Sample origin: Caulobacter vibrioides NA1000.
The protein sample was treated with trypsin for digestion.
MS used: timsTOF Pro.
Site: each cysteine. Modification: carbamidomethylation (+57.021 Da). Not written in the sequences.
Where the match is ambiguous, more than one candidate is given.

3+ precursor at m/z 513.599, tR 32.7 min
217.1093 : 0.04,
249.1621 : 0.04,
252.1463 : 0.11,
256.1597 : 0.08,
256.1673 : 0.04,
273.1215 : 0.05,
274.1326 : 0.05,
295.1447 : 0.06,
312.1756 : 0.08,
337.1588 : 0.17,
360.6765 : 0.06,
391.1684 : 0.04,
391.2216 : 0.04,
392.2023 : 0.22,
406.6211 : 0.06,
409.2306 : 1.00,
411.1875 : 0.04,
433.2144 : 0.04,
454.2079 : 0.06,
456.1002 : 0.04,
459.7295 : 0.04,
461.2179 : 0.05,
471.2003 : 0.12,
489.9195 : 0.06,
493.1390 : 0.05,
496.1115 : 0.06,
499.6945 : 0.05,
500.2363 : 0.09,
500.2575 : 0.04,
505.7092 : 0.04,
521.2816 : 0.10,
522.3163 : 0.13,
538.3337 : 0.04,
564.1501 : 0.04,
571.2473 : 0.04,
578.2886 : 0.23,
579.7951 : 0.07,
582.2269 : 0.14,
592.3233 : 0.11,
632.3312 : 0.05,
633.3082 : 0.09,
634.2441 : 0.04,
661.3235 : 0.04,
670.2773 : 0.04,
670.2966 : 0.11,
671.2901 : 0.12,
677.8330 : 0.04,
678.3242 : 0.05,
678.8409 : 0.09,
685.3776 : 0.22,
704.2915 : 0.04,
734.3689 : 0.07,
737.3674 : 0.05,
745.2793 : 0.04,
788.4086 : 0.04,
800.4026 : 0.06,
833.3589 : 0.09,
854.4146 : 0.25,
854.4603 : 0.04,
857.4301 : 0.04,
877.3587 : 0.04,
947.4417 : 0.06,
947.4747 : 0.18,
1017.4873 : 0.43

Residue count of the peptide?
Number of residues: 13.

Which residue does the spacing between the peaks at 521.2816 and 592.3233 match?
A difference of 71.0417 is observed; it matches alanine (A), residue mass 71.0371.

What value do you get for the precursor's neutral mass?
Applying (m/z − 1.00728) × 3 yields 1537.775 Da.

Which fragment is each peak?
312.1756 -> y_2 +HR, 409.2306 -> y_3 +P, 522.3163 -> y_4 +L, 685.3776 -> y_5 +Y, 800.4026 -> y_6 +D, 947.4747 -> y_7 +F, 578.2886 -> y_9++ +HA, 677.8330 -> y_11++ +AQ, 734.3689 -> y_12++ +L, 489.9195 -> y_12+++, 256.1673 -> b_3 +ALA, 521.2816 -> b_5 +QH, 592.3233 -> b_6 +A, 854.4146 -> b_8 +FD, 1017.4873 -> b_9 +Y, 391.2216 -> y_3-H2O, 392.2023 -> y_3-NH3, 633.3082 -> y_10-H2O++, 500.2363 -> b_9-H2O++, 337.1588 -> int(AQH), 471.2003 -> int(HAFD)

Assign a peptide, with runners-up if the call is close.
{"ALAQHAFDYLPHR": "99%"}